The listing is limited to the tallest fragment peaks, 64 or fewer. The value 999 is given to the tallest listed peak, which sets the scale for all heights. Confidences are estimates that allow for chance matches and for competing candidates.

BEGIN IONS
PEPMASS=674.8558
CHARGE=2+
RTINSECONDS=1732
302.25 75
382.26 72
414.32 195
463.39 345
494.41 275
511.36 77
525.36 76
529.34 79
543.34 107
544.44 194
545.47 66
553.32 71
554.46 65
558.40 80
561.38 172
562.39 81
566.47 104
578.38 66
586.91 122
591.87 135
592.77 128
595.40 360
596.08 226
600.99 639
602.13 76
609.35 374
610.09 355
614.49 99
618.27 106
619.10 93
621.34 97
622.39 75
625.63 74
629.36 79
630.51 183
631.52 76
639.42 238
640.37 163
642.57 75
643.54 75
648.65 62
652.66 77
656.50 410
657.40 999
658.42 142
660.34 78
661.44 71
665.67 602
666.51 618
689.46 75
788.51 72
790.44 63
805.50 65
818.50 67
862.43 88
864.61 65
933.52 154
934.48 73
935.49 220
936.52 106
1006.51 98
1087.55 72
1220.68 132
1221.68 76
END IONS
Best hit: KGIDFKEDGNIL (very strong)
Modified residues: none; Elemental formula: C60H97N15O20; Calculated monoisotopic mass: 1347.7034 Da; Explained intensity: 26%; Bonds covered: 7 of 11; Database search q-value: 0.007; Protein's organism: Aequorea victoria; Residues whose order the peaks leave open: G2-D4, G9-I11
Assigned peaks: 660.34 (y(6)) | 788.51 (y(7)) | 935.49 (y(8)) | 1220.68 (y(11)) | 414.32 (b(4)) | 561.38 (b(5)) | 689.46 (b(6)) | 818.50 (b(7)) | 933.52 (b(8)) | 609.35 (b(11)^2) | 543.34 (b(5)-H2O) | 1087.55 (b(10)-NH3) | 790.44 (a(7)) | 665.67 (p-H2O^2) | 562.39 (b(5) 13C) | 934.48 (b(8) 13C) | 936.52 (y(8) 13C) | 1221.68 (y(11) 13C)

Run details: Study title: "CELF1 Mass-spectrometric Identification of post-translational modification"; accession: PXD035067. Material from Homo sapiens was analysed. Recorded for this sample: strain: MCF-10A; material: cells, GFP-CELF1 immunoprecipitate gel band; genotype: overexpression of GFP-tagged wild-type CELF1; extract: chymotrypsin digest. Proteins were digested with chymotrypsin. The spectra come from Orbitrap Fusion Lumos, and fragmentation was by CID. Expect fragment mass errors of up to 0.5 m/z.